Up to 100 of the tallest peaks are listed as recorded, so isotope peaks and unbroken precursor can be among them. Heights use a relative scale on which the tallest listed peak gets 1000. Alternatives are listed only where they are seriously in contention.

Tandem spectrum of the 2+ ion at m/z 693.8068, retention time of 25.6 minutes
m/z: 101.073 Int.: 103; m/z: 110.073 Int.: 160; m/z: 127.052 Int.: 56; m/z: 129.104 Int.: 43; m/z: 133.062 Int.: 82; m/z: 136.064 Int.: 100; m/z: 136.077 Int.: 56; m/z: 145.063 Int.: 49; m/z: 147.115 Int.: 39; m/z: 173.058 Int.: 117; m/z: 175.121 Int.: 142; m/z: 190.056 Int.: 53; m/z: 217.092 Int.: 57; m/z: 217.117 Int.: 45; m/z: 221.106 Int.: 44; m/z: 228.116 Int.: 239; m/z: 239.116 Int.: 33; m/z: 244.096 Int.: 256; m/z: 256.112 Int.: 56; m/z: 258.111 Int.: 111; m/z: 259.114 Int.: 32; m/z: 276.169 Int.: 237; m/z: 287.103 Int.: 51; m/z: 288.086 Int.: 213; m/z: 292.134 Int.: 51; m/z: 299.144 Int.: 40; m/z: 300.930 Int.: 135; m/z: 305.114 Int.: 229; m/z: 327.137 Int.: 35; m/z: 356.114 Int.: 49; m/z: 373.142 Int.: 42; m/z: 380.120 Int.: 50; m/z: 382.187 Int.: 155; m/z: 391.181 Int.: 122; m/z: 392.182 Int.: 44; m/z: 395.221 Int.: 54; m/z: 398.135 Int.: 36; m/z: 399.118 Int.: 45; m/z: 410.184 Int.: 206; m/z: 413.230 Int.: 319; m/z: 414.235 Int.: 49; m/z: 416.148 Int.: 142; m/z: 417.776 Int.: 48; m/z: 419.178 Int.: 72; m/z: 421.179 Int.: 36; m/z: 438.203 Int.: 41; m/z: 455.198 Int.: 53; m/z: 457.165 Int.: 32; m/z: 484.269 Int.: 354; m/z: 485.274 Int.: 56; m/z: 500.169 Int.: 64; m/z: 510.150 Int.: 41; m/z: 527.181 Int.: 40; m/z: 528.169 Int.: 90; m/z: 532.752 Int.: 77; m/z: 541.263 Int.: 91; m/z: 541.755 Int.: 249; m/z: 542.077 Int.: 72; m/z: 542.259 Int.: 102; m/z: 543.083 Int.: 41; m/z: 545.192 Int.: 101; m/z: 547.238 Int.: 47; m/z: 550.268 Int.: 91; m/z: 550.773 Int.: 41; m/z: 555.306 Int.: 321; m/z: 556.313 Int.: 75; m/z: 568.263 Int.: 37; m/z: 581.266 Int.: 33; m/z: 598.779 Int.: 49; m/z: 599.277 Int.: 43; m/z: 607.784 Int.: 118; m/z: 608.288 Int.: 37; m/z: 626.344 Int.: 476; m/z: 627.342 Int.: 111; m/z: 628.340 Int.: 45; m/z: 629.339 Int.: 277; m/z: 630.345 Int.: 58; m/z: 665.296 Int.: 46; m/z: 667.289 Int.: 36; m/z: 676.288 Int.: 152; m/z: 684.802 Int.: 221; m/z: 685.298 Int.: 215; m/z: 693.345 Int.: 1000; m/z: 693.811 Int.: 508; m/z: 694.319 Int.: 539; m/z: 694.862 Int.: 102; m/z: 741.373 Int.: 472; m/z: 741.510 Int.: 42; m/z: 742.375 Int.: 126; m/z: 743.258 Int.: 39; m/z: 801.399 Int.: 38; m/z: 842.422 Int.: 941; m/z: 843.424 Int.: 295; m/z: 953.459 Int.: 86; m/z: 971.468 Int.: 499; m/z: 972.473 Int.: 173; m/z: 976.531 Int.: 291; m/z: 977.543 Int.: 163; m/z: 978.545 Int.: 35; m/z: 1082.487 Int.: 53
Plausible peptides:
1. GDDQETDAAAHTR [firm]
PTMs: none | Calculated monoisotopic mass: 1385.5807 Da | Error: +13.2 ppm | Bond coverage: 12 of 12 | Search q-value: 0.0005 | Specificity: one end was not made by the enzyme | Residues the ladder does not order: none
Labelled peaks:
y1: 175.121
y2: 276.169
y3: 413.230
y4: 484.269
y5: 555.306
y6: 626.344
y7: 741.373
y8: 842.422
y9: 971.468
y10++: 550.268
y11++: 607.784
y12++: 665.296
b2: 173.058
b3: 288.086
b4: 416.148
b5: 545.192
y3-H2O: 395.221
y9-H2O: 953.459
y10-H2O++: 541.263
y10-NH3++: 541.755
y11-H2O++: 598.779
b4-H2O: 398.135
b4-NH3: 399.118
b5-H2O: 527.181
b5-NH3: 528.169
b7-H2O: 743.258
a2: 145.063
precursor-H2O++: 684.802
precursor++: 693.811
int HT-H2O: 221.106
int HT: 239.116
int DQ: 244.096
int QE: 258.111
int DQE: 373.142
imm Q: 101.073
imm H: 110.073
int QE isotope: 259.114
y3 isotope: 414.235
y4 isotope: 485.274
y10-NH3++ isotope: 542.259
y10++ isotope: 550.773
y5 isotope: 556.313
y11-H2O++ isotope: 599.277
y11++ isotope: 608.288
y6 isotope: 627.342
y6 2nd isotope: 628.340
precursor-H2O++ isotope: 685.298
y7 isotope: 742.375
y8 isotope: 843.424
y9 isotope: 972.473

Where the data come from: Conditions of this sample: material: bacterial cells; medium: meat simulation medium; time: exponential growth phase. Protein cleavage by trypsin. Precursors were fragmented using HCD; instrument: Q Exactive HF-X.